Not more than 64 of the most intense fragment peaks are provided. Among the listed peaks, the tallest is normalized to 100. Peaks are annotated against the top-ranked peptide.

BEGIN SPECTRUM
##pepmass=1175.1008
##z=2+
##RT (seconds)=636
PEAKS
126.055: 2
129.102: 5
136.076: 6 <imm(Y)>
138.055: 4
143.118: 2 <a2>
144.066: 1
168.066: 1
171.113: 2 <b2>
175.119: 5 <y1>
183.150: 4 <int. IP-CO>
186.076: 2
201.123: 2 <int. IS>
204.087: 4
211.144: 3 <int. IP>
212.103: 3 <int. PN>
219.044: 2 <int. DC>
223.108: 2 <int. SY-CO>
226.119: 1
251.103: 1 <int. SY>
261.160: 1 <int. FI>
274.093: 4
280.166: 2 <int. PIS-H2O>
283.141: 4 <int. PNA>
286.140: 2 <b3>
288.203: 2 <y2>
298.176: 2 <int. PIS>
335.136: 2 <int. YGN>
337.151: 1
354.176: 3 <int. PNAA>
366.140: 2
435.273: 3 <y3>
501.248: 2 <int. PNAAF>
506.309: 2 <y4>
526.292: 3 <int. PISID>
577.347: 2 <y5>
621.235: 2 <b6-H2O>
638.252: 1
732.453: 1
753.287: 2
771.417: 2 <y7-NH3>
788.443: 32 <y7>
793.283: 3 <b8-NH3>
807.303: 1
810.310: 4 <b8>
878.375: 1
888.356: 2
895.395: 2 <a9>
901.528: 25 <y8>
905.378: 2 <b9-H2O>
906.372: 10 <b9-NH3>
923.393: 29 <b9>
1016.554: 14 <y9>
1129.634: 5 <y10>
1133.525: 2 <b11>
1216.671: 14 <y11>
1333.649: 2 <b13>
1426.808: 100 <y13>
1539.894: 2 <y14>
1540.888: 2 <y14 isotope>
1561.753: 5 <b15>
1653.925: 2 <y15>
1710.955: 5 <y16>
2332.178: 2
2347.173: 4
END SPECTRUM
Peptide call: AVDCSYGNIPISIDIPNAAFIR [0.99]
Formula: C105H165N27O32S
Monoisotopic mass: 2348.1835 Da
Precursor error: +1.5 ppm
Explained intensity: 88%
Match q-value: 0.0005
Neutral mass: 2348.187 Da
Order not shown by the fragments: A1-V2, C4-Y6, P10-I11, P16-N17

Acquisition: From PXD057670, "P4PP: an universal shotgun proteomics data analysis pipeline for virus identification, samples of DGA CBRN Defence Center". A shotgun proteomics data analysis pipeline and database were developed to identify human-infectious virus species from proteomic data. For evaluation, supernatants of Vero cell cultures infected with three Togaviridae (Rio Negro, Sindbis and Pixuna virus) and a negative sample were analysed. The sample: strain: Vero; material: cell culture supernatant; extract: SP3 bead-based trypsin digest. The digestion used trypsin. Measurements were performed with Q Exactive as the instrument.